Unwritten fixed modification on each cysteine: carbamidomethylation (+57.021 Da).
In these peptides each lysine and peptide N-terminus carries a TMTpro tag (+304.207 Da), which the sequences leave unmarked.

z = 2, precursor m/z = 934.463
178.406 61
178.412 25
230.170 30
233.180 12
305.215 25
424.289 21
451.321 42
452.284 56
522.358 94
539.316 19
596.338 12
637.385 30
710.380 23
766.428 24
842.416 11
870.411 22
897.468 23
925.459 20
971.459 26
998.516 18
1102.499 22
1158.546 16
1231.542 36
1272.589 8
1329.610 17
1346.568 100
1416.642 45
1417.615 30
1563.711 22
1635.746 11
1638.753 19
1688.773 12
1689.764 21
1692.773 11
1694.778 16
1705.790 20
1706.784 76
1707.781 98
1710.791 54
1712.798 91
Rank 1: FSGNCTMEDAK (very strong, 99%)
PTMs: only the fixed ones | Matched intensity: 56% | Cleavages seen: 10 of 10 | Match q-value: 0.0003 | Protein's organism: Homo sapiens | Measured neutral mass: 1866.911 Da
Peaks accounted for: b9+ (1346.568); y2+ (522.358); b1+ (452.284); y10+ (1416.642); y1+ (451.321); b8+ (1231.542); y3+ (637.385); b10+ (1417.615); b6+ (971.459); whole tag (305.215); y4+ (766.428); b4+ (710.380); y5+ (897.468); b7+ (1102.499); b5+ (870.411); a1+ (424.289); p-H2O++ (925.459); b2+ (539.316); y6+ (998.516); y9+ (1329.610); y7+ (1158.546); b3+ (596.338); a5+ (842.416); y8+ (1272.589)

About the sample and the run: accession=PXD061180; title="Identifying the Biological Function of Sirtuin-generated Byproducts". The analysed material came from Homo sapiens. Experimental condition: strain: HCT116; material: cell lysate; extract: soluble fraction after 48-58 °C heat gradient; multiplexed treatments: water control, O-acetyl-ADP-ribose, ADP-ribose, nicotinamide, NAD, AMP (1 mM each). Digestion enzyme: trypsin. Run on Orbitrap Fusion Lumos, fragmented with HCD.